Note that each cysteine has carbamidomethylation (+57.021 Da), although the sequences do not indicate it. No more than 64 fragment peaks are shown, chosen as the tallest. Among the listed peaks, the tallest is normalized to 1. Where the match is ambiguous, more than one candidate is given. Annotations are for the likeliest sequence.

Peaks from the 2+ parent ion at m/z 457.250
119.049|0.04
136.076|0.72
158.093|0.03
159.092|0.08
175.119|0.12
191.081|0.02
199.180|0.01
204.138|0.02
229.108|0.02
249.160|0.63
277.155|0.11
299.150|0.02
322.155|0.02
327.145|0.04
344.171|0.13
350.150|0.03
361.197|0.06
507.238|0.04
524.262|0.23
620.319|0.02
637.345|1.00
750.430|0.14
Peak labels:
175.119: y1
361.197: y2
524.262: y3
637.345: y4
750.430: y5
277.155: b2
158.093: y1-NH3
344.171: y2-NH3
507.238: y3-NH3
620.319: y4-NH3
249.160: a2
322.155: internal YW-CO
350.150: internal YW
136.076: immonium Y
159.092: immonium W
Top hit: YILYWR [99%]
Explained intensity: 95%; Measured neutral mass: 912.485 Da; Order taken from the database: none

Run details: Origin (species): Homo sapiens. Proteolytic enzyme: trypsin. These are HCD spectra.